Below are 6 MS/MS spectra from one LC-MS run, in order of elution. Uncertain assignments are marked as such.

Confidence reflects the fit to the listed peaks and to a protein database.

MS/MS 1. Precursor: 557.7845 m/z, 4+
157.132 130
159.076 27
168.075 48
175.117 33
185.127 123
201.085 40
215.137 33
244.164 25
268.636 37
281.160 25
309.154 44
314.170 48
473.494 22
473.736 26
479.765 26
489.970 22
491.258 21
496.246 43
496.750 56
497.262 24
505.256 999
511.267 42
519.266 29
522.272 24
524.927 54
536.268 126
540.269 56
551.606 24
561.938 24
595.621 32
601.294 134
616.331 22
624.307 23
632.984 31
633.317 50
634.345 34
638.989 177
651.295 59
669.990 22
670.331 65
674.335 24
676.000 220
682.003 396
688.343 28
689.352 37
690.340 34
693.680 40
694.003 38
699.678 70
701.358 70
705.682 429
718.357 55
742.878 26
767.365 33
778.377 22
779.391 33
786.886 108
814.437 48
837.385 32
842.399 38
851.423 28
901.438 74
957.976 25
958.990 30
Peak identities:
175.117 → y1 +R
536.268 → y4 +HHS
268.636 → y4 2+
651.295 → y5 +D
779.391 → y6 +K
540.269 → y8 2+ +NK[Carboxymethyl]
718.357 → y11 2+ +LQD
786.886 → y12 2+ +H
524.927 → y12 3+
901.438 → y14 2+ +TQ
601.294 → y14 3+
957.976 → y15 2+ +L
638.989 → y15 3+
682.003 → y16 3+ +E
705.682 → y17 3+ +A
185.127 → b2 +IA
314.170 → b3 +E
778.377 → y12-NH3 2+
842.399 → y13-NH3 2+
157.132 → a2
201.085 → internal-AE
215.137 → internal-LT
Likeliest peptide: IAELTQHLQDNK[Carboxymethyl]KDHHSR
Reliability: 0.50
Other candidates: IAELTQHLQDNKK[Carboxymethyl]DHHSR, probability 0.15
The doubt is over which residue is modified.
Neutral mass: 2227.109 Da

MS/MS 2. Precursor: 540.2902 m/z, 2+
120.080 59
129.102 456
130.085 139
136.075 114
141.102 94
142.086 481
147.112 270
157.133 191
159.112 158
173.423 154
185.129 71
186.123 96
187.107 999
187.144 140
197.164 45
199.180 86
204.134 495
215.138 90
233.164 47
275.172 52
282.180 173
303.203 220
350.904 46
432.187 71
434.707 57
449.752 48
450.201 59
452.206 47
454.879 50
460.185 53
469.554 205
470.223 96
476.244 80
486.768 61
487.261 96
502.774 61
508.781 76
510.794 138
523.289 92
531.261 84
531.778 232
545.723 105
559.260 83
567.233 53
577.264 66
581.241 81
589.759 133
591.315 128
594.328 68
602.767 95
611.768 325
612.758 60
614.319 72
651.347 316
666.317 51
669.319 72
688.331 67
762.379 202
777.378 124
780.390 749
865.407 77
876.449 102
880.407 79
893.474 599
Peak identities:
147.112 → y1 +K
204.134 → y2 +G
303.203 → y3 +V
523.289 → y5 +GY
594.328 → y6 +A
651.347 → y7 +G
780.390 → y8 +E
893.474 → y9 +L
614.319 → b6
777.378 → b7 +Y
876.449 → b8 +V
129.102 → y1-H2O
130.085 → y1-NH3
186.123 → y2-H2O
187.107 → y2-NH3
762.379 → y8-H2O
282.180 → b2-H2O
159.112 → a1
531.778 → precursor-NH3 2+
136.075 → immonium Y
Likeliest peptide: K[Carboxymethyl]LEGAGYVGK
Reliability: 0.75
Other candidates: none found
Neutral mass: 1078.566 Da

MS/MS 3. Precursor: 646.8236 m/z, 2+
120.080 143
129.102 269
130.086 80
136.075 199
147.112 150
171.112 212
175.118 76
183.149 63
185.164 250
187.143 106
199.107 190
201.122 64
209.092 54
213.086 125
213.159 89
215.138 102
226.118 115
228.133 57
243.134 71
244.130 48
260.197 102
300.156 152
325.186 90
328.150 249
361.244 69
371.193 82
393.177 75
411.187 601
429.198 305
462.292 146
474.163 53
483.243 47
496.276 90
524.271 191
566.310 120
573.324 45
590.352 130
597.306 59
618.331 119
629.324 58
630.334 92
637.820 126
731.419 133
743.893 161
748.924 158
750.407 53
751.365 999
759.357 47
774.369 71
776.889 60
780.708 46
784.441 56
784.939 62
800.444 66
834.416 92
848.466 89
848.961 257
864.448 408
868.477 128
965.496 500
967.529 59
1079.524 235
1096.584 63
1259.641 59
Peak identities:
147.112 → y1 +K
260.197 → y2 +I
361.244 → y3 +T
462.292 → y4 +T
590.352 → y5 +Q
751.365 → y6 +C[+58.0055]
864.448 → y7 +I
965.496 → y8 +T
199.107 → b2 +[+27.9949]-GL
328.150 → b3 +E
429.198 → b4 +T
129.102 → y1-H2O
130.086 → y1-NH3
573.324 → y5-NH3
411.187 → b4-H2O
524.271 → b5-H2O
171.112 → a2
300.156 → a3
637.820 → precursor-H2O 2+
187.143 → internal-TI-CO
215.138 → internal-TI
243.134 → internal-LE
Likeliest peptide: [+27.9949]-GLETIC[+58.0055]QTTIK
Reliability: 0.40
Other candidates: none found
Neutral mass: 1291.633 Da

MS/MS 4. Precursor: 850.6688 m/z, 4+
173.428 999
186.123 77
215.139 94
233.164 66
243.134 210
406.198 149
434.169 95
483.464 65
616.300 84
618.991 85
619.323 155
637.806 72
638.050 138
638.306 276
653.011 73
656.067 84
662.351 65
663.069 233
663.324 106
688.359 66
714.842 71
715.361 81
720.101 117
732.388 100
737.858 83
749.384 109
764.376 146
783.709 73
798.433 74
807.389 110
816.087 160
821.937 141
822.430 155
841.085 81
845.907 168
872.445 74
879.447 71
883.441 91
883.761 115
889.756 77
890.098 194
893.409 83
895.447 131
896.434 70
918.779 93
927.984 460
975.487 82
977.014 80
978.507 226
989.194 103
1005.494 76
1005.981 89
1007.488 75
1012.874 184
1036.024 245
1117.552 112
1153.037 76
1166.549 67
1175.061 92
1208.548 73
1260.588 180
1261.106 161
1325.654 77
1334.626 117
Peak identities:
821.937 → y15 2+
927.984 → y17 2+ +PD
618.991 → y17 3+
978.507 → y18 2+ +T
1036.024 → y19 2+ +D
1117.552 → y20 2+ +Y
1175.061 → y21 2+ +D
783.709 → y21 3+
1260.588 → y23 2+ +GN
889.756 → y24 3+ +F
243.134 → b2 +LE
406.198 → b3 +Y
732.388 → b6 +LNV
879.447 → b7 +F
1166.549 → y21-NH3 2+
616.300 → b5-NH3
715.361 → b6-NH3
215.139 → a2
845.907 → precursor-H2O 4+
619.323 → y17 3+ M+1
890.098 → y24 3+ M+1
Likeliest peptide: LEYLNVFGNDYDTPDGTGVRDYIHVVDLAK as its M+1 isotope
Reliability: 0.85
Other candidates: none found
Share of listed intensity explained: 36%
Protein match: UDP-glucose 4-epimerase (galE, A0ABV1DDZ0)
Location: 212-241
Neutral mass: 3398.646 Da (M+1 peak)

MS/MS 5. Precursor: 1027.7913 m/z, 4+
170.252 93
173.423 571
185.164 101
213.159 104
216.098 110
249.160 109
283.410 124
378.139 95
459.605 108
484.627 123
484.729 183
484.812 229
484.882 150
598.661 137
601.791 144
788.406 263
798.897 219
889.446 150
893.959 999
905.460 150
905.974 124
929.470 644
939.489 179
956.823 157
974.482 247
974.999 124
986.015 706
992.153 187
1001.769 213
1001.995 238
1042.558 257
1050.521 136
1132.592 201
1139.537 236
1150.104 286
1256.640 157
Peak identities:
788.406 → y14 2+
893.959 → y16 2+ +PN
929.470 → y17 2+ +A
986.015 → y18 2+ +I
1042.558 → y19 2+ +L
1150.104 → y21 2+ +SQ
213.159 → b2 +VL
798.897 → b14 2+
939.489 → b17-H2O 2+
185.164 → a2
216.098 → internal-SQ
Likeliest peptide: VLEENGVEENRVIDLVSQLIAPNPTLQTADKNAYTPR as its M+1 isotope
Reliability: 0.60
Other candidates: none found
Neutral mass: 4107.136 Da (M+1 peak)

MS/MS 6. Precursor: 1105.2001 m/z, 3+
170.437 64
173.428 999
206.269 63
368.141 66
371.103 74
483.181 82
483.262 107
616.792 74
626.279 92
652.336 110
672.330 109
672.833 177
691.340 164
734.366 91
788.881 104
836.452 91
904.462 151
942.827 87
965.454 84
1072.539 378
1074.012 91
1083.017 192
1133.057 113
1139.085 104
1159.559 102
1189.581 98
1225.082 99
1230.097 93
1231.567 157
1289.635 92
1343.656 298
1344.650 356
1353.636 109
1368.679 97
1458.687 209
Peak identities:
691.340 → y6
904.462 → y9 +GGV
1072.539 → y11 +PA
1159.559 → y12 +S
1343.656 → y14 +PS
672.330 → y14 2+
1458.687 → y15 +D
1231.567 → b13
1344.650 → b14 +L
672.833 → y14 2+ M+1
Likeliest peptide: VGGTTNANINSAMLYSFIDPSSPAGGVSVDGWK as its M+1 isotope
Reliability: 0.90
Other candidates: none found
Share of listed intensity explained: 39%
Protein match: ABC transporter, solute-binding protein (CLOSTASPAR_02618, C0D037)
Location: 203-235
Neutral mass: 3312.578 Da (M+1 peak)

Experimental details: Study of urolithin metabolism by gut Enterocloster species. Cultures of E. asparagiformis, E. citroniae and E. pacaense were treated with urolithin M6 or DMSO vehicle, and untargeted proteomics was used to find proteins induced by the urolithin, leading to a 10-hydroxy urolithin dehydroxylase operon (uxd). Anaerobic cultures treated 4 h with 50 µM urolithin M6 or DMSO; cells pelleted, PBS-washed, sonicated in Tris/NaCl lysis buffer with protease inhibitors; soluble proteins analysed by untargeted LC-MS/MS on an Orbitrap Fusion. Recorded for this sample: material: cell lysate; treatment: vehicle (DMSO); time: 4 h. Proteins were proteolysed with trypsin. The spectra were recorded on Orbitrap Fusion.